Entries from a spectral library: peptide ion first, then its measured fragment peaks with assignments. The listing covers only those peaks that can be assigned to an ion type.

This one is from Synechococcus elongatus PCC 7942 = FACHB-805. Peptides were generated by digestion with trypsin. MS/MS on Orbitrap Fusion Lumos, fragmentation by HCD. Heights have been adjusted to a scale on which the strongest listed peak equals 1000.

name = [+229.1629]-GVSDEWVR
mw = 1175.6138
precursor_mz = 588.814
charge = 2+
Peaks
{903.443, 176} <b6>, {890.435, 38} <y7>, {875.447, 104} <a6>, {791.368, 69} <y6>, {717.356, 423} <b5>
{689.367, 110} <a5>, {473.293, 54} <b3>, {460.267, 142} <y3>, {443.240, 42} <y3-NH3>, {386.260, 88} <b2>
{358.265, 76} <a2>, {332.110, 45} <int(SDE)>, {287.192, 90} <b1>, {274.188, 57} <y2>, {258.160, 41} <y2-NH3 M+1>
{257.161, 145} <y2-NH3>, {230.171, 668} <cleaved tag>, {175.119, 1000} <y1>, {159.092, 465} <imm(W)>, {158.093, 186} <y1-NH3>
{112.087, 123} <imm(R-NH3)>
P(correct): 0.99

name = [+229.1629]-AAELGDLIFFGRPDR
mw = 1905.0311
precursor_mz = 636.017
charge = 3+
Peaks
{1275.654, 53} <y11-NH3>, {1012.587, 94} <b8>, {990.516, 105} <y8-NH3>, {899.503, 389} <b7>, {894.458, 116} <y7>
{877.429, 352} <y7-NH3>, {866.466, 157} <b14²⁺>, {803.422, 105} <y14²⁺>, {786.420, 1000} <b6>, {768.407, 49} <b6-H2O>
{767.904, 38} <y13²⁺>, {747.389, 68} <y6>, {730.362, 220} <y6-NH3>, {729.383, 41} <y6-H2O>, {703.383, 79} <y12²⁺>
{671.393, 98} <b5>, {614.371, 99} <b4>, {600.323, 47} <y5>, {583.294, 179} <y5-NH3>, {560.817, 411} <y9²⁺>
{504.274, 60} <y8²⁺>, {501.287, 357} <b3>, {473.293, 42} <a3>, {447.733, 109} <y7²⁺>, {387.199, 188} <y3>
{374.199, 59} <y6²⁺>, {372.245, 101} <b2>, {370.172, 67} <y3-NH3>, {301.207, 115} <b1>, {286.140, 79} <int(LGD)>
{273.213, 76} <a1>, {230.170, 264} <cleaved tag>, {227.176, 38} <int(LI)>, {201.087, 61} <int(AE)>, {199.181, 80} <int(LI-CO)>
{175.119, 672} <y1>, {120.081, 439} <imm(F)>, {112.087, 80} <imm(R-NH3)>
P(correct): 0.99

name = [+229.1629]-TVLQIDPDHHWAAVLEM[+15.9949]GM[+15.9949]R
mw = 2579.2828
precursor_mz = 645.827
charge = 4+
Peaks
{899.540, 287} <b6>, {857.450, 168} <b13²⁺>, {822.433, 159} <b12²⁺ M+1>, {821.932, 136} <b12²⁺>, {768.336, 176} <y6>
{704.340, 248} <y6-CH4SO>, {693.372, 187} <b10²⁺>, {671.429, 671} <b4>, {655.253, 157} <y5>, {624.843, 110} <b9²⁺>
{591.257, 276} <y5-CH4SO>, {543.371, 1000} <b3>, {526.211, 117} <y4>, {487.205, 140} <int(PDHH)>, {462.213, 165} <y4-CH4SO>
{430.287, 971} <b2>, {402.292, 113} <a2>, {379.176, 115} <y3>, {350.146, 127} <int(PDH)>, {331.218, 228} <b1>
{230.171, 433} <cleaved tag>, {175.119, 580} <y1>, {159.092, 379} <imm(W)>, {110.071, 520} <imm(H)>
P(correct): 0.99

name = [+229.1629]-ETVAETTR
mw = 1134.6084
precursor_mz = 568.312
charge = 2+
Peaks
{961.496, 93} <b7>, {943.499, 58} <b7-H2O>, {860.456, 273} <b6>, {842.445, 103} <b6-H2O>, {832.467, 43} <a6>
{777.410, 419} <y7>, {759.409, 731} <b5>, {731.415, 150} <a5>, {676.363, 143} <y6>, {630.366, 565} <b4>
{577.294, 167} <y5>, {559.808, 143} <prec-H2O²⁺ M+1>, {559.301, 107} <prec-H2O²⁺>, {531.334, 122} <a3>, {506.257, 45} <y4>
{460.261, 279} <b2>, {432.265, 49} <a2>, {377.214, 416} <y3>, {360.188, 123} <y3-NH3>, {359.213, 340} <b1>
{331.218, 267} <a1>, {302.135, 42} <int(AET)>, {284.124, 56} <int(AET-H2O)>, {276.167, 124} <y2>, {259.140, 337} <y2-NH3>
{230.170, 568} <cleaved tag>, {203.103, 101} <int(TT)>, {201.087, 92} <int(AE)>, {185.092, 55} <int(TT-H2O)>, {175.119, 1000} <y1>
{175.109, 59} <int(TT-CO)>, {158.092, 304} <y1-NH3>, {112.087, 115} <imm(R-NH3)>
P(correct): 0.99